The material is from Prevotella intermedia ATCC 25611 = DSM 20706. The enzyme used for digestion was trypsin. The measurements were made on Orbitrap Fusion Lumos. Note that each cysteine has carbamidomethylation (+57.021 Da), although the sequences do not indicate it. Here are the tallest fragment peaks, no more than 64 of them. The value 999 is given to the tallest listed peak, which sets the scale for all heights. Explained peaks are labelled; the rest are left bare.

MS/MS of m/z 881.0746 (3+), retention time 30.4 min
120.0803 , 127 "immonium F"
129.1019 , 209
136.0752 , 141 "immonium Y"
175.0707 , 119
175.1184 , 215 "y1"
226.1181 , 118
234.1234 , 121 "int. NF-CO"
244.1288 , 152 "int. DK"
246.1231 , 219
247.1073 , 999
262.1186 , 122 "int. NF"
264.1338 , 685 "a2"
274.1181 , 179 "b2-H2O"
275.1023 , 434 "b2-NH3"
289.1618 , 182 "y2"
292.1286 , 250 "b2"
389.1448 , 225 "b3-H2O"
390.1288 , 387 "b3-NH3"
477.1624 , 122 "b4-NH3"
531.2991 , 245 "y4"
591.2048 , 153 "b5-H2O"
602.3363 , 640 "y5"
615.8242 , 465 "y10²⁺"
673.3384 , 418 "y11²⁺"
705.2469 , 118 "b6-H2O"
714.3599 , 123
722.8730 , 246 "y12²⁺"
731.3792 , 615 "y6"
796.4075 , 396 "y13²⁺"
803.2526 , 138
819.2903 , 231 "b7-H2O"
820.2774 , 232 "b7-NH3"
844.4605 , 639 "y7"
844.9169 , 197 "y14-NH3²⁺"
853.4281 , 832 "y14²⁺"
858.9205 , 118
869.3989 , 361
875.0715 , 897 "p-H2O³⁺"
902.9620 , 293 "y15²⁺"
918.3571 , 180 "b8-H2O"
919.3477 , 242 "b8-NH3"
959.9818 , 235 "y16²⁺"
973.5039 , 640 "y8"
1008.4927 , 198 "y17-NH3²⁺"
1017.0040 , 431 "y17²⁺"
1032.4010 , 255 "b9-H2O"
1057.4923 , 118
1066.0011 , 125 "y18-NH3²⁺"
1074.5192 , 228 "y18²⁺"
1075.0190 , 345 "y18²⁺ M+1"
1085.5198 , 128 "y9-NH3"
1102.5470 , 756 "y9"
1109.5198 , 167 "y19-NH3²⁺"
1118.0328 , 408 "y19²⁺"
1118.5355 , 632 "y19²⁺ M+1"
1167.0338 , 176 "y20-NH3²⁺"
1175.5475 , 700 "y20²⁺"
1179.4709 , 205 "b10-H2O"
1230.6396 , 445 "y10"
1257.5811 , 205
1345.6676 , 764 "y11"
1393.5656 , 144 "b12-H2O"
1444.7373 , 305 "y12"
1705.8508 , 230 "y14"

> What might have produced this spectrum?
{"QYDSDNNVNFVDKEELEANKNR": "99%"}

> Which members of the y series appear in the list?
y1, y2, y4, y5, y6, y7, y8, y9, y10, y11, y12, y13, y14, y15, y16, y17, y18, y19 and y20.

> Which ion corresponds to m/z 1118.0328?
Identity of m/z 1118.0328: y19²⁺ - the last 19 residues (SDNNVNFVDKEELEANKNR), charge 2+.